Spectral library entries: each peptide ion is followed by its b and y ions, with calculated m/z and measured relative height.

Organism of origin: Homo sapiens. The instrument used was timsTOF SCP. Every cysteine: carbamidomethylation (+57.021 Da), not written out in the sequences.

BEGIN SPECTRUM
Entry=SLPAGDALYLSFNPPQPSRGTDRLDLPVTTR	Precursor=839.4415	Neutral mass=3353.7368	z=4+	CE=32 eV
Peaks
m/z=201.123 | y=71 | ann=b_2
m/z=298.176 | y=78 | ann=b_3
m/z=369.213 | y=60 | ann=b_4
m/z=426.235 | y=66 | ann=b_5
m/z=535.819 | y=100 | ann=y_9++
m/z=612.299 | y=26 | ann=b_7
m/z=686.420 | y=35 | ann=y_6
m/z=725.383 | y=13 | ann=b_8
m/z=842.460 | y=48 | ann=y_15++
m/z=888.446 | y=44 | ann=b_9
m/z=1001.530 | y=29 | ann=b_10
END SPECTRUM

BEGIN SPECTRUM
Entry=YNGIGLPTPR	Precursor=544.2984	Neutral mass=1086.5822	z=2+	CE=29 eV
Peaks
m/z=272.172 | y=54 | ann=y_2
m/z=278.114 | y=28 | ann=b_2
m/z=335.135 | y=83 | ann=b_3
m/z=373.219 | y=59 | ann=y_3
m/z=470.272 | y=97 | ann=y_4
m/z=505.241 | y=8 | ann=b_5
m/z=583.356 | y=36 | ann=y_5
m/z=640.378 | y=100 | ann=y_6
m/z=753.462 | y=43 | ann=y_7
m/z=810.483 | y=90 | ann=y_8
m/z=924.526 | y=35 | ann=y_9
END SPECTRUM

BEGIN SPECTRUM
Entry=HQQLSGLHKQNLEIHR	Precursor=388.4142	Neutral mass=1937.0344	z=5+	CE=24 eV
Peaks
m/z=266.125 | y=56 | ann=b_2
m/z=312.178 | y=85 | ann=y_2
m/z=394.183 | y=83 | ann=b_3
m/z=425.262 | y=62 | ann=y_3
m/z=455.249 | y=41 | ann=y_7++
m/z=507.267 | y=63 | ann=b_4
m/z=554.305 | y=100 | ann=y_4
m/z=667.389 | y=29 | ann=y_5
m/z=716.394 | y=59 | ann=y_12++
m/z=781.432 | y=63 | ann=y_6
m/z=909.490 | y=62 | ann=y_7
END SPECTRUM

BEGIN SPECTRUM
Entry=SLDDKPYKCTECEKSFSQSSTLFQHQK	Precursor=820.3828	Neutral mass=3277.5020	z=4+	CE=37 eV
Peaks
m/z=275.171 | y=19 | ann=y_2
m/z=316.150 | y=67 | ann=b_3
m/z=412.230 | y=54 | ann=y_3
m/z=431.177 | y=71 | ann=b_4
m/z=451.248 | y=44 | ann=y_7++
m/z=494.764 | y=59 | ann=y_8++
m/z=538.280 | y=100 | ann=y_9++
m/z=540.289 | y=33 | ann=y_4
m/z=559.272 | y=76 | ann=b_5
m/z=656.325 | y=17 | ann=b_6
m/z=687.357 | y=60 | ann=y_5
m/z=719.360 | y=58 | ann=y_12++
m/z=800.441 | y=26 | ann=y_6
m/z=813.842 | y=40 | ann=b_13++
m/z=819.388 | y=35 | ann=b_7
m/z=826.923 | y=64 | ann=y_14++
m/z=901.489 | y=20 | ann=y_7
m/z=971.460 | y=66 | ann=y_16++
m/z=988.521 | y=54 | ann=y_8
m/z=1035.981 | y=39 | ann=y_17++
END SPECTRUM

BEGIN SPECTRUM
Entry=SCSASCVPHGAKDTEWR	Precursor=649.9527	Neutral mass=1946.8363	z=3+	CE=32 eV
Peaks
m/z=248.070 | y=89 | ann=b_2
m/z=335.102 | y=46 | ann=b_3
m/z=361.198 | y=100 | ann=y_2
m/z=406.139 | y=55 | ann=b_4
m/z=481.738 | y=75 | ann=y_8++
m/z=550.268 | y=24 | ann=y_9++
m/z=591.289 | y=54 | ann=y_4
m/z=598.794 | y=34 | ann=y_10++
m/z=648.328 | y=43 | ann=y_11++
m/z=706.315 | y=50 | ann=y_5
m/z=728.344 | y=71 | ann=y_12++
m/z=771.860 | y=79 | ann=y_13++
m/z=807.378 | y=19 | ann=y_14++
m/z=850.894 | y=74 | ann=y_15++
m/z=905.448 | y=9 | ann=y_7
m/z=962.469 | y=59 | ann=y_8
m/z=1099.528 | y=36 | ann=y_9
m/z=1196.581 | y=22 | ann=y_10
END SPECTRUM

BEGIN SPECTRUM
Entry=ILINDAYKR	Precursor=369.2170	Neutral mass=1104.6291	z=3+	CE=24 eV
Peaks
m/z=269.161 | y=100 | ann=y_4++
m/z=440.238 | y=67 | ann=y_7++
m/z=466.266 | y=57 | ann=b_8++
m/z=466.277 | y=56 | ann=y_3
m/z=496.780 | y=43 | ann=y_8++
m/z=537.314 | y=34 | ann=y_4
m/z=569.329 | y=59 | ann=b_5
m/z=652.341 | y=84 | ann=y_5
m/z=766.384 | y=48 | ann=y_6
END SPECTRUM

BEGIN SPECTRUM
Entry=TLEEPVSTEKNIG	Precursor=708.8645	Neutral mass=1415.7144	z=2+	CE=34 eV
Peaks
m/z=344.182 | y=33 | ann=b_3
m/z=431.261 | y=74 | ann=y_4
m/z=473.224 | y=85 | ann=b_4
m/z=661.352 | y=53 | ann=y_6
m/z=669.345 | y=50 | ann=b_6
m/z=748.384 | y=30 | ann=y_7
m/z=756.377 | y=40 | ann=b_7
m/z=847.452 | y=34 | ann=y_8
m/z=857.425 | y=59 | ann=b_8
m/z=944.505 | y=100 | ann=y_9
m/z=1073.547 | y=27 | ann=y_10
END SPECTRUM

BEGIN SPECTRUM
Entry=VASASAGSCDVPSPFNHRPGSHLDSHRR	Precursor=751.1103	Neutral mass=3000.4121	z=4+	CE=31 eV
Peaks
m/z=258.145 | y=38 | ann=b_3
m/z=278.159 | y=40 | ann=y_4++
m/z=329.182 | y=55 | ann=b_4
m/z=416.214 | y=64 | ann=b_5
m/z=460.744 | y=100 | ann=y_7++
m/z=468.279 | y=31 | ann=y_3
m/z=487.251 | y=54 | ann=b_6
m/z=544.273 | y=15 | ann=b_7
m/z=555.311 | y=27 | ann=y_4
m/z=581.297 | y=31 | ann=y_10++
m/z=631.305 | y=7 | ann=b_8
m/z=670.338 | y=51 | ann=y_5
m/z=783.422 | y=58 | ann=y_6
m/z=784.899 | y=46 | ann=y_13++
m/z=906.362 | y=17 | ann=b_10
m/z=906.959 | y=63 | ann=y_15++
m/z=999.002 | y=46 | ann=y_17++
m/z=1005.431 | y=50 | ann=b_11
END SPECTRUM

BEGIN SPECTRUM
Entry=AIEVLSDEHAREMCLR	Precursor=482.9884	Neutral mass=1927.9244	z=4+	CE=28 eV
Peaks
m/z=288.203 | y=32 | ann=y_2
m/z=314.171 | y=40 | ann=b_3
m/z=448.234 | y=28 | ann=y_3
m/z=468.231 | y=21 | ann=y_7++
m/z=533.264 | y=63 | ann=b_10++
m/z=536.761 | y=52 | ann=y_8++
m/z=579.274 | y=23 | ann=y_4
m/z=601.282 | y=65 | ann=y_9++
m/z=658.795 | y=40 | ann=y_10++
m/z=702.311 | y=100 | ann=y_11++
m/z=708.317 | y=25 | ann=y_5
m/z=758.853 | y=65 | ann=y_12++
m/z=808.388 | y=58 | ann=y_13++
m/z=864.418 | y=31 | ann=y_6
END SPECTRUM

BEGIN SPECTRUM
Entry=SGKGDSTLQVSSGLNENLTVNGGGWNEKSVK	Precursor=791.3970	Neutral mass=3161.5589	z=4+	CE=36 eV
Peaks
m/z=246.181 | y=54 | ann=y_2
m/z=273.156 | y=36 | ann=b_3
m/z=333.213 | y=40 | ann=y_3
m/z=437.717 | y=67 | ann=b_9++
m/z=445.204 | y=33 | ann=b_5
m/z=461.308 | y=50 | ann=y_4
m/z=487.251 | y=67 | ann=b_10++
m/z=530.767 | y=51 | ann=b_11++
m/z=531.272 | y=75 | ann=y_10++
m/z=532.236 | y=83 | ann=b_6
m/z=588.294 | y=44 | ann=y_11++
m/z=590.351 | y=52 | ann=y_5
m/z=633.284 | y=96 | ann=b_7
m/z=637.828 | y=45 | ann=y_12++
m/z=659.336 | y=53 | ann=b_14++
m/z=688.352 | y=100 | ann=y_13++
m/z=704.394 | y=21 | ann=y_6
m/z=716.357 | y=47 | ann=b_15++
m/z=746.368 | y=38 | ann=b_8
m/z=780.879 | y=41 | ann=b_16++
m/z=801.915 | y=45 | ann=y_15++
m/z=866.437 | y=44 | ann=y_16++
m/z=874.427 | y=46 | ann=b_9
m/z=923.458 | y=43 | ann=y_17++
m/z=973.495 | y=31 | ann=b_10
m/z=1004.516 | y=28 | ann=y_9
m/z=1052.027 | y=48 | ann=y_20++
m/z=1061.537 | y=35 | ann=y_10
m/z=1095.543 | y=56 | ann=y_21++
m/z=1145.077 | y=42 | ann=y_22++
m/z=1175.580 | y=7 | ann=y_11
END SPECTRUM

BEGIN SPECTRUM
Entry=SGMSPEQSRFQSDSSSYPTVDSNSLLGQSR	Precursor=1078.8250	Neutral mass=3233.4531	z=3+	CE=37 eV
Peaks
m/z=363.133 | y=56 | ann=b_4
m/z=447.231 | y=82 | ann=y_4
m/z=560.315 | y=42 | ann=y_5
m/z=687.355 | y=100 | ann=y_13++
m/z=760.431 | y=20 | ann=y_7
m/z=762.823 | y=24 | ann=b_14++
m/z=768.886 | y=47 | ann=y_14++
m/z=812.402 | y=42 | ann=y_15++
m/z=874.474 | y=33 | ann=y_8
m/z=931.386 | y=37 | ann=b_17++
m/z=961.506 | y=28 | ann=y_9
m/z=1076.533 | y=51 | ann=y_10
END SPECTRUM

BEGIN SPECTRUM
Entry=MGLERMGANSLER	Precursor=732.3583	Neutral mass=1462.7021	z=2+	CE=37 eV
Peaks
m/z=431.196 | y=100 | ann=b_4
m/z=587.297 | y=26 | ann=b_5
m/z=689.358 | y=35 | ann=y_6
m/z=746.379 | y=44 | ann=y_7
m/z=877.420 | y=25 | ann=y_8
m/z=960.439 | y=51 | ann=b_9
m/z=1047.471 | y=57 | ann=b_10
END SPECTRUM

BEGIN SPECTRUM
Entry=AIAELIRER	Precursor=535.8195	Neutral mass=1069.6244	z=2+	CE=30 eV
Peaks
m/z=256.166 | y=82 | ann=b_3
m/z=304.162 | y=54 | ann=y_2
m/z=385.208 | y=75 | ann=b_4
m/z=460.263 | y=59 | ann=y_3
m/z=573.347 | y=100 | ann=y_4
m/z=686.431 | y=55 | ann=y_5
m/z=815.473 | y=24 | ann=y_6
m/z=886.510 | y=36 | ann=y_7
m/z=896.520 | y=40 | ann=b_8
END SPECTRUM

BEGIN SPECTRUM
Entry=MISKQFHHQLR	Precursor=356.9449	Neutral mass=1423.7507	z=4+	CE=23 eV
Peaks
m/z=277.164 | y=55 | ann=y_4++
m/z=288.203 | y=48 | ann=y_2
m/z=345.693 | y=79 | ann=y_5++
m/z=368.197 | y=5 | ann=b_6++
m/z=416.262 | y=73 | ann=y_3
m/z=419.228 | y=41 | ann=y_6++
m/z=436.726 | y=36 | ann=b_7++
m/z=483.257 | y=24 | ann=y_7++
m/z=505.255 | y=21 | ann=b_8++
m/z=547.304 | y=29 | ann=y_8++
m/z=553.320 | y=100 | ann=y_4
m/z=569.285 | y=20 | ann=b_9++
m/z=590.820 | y=29 | ann=y_9++
m/z=690.379 | y=12 | ann=y_5
m/z=837.448 | y=22 | ann=y_6
END SPECTRUM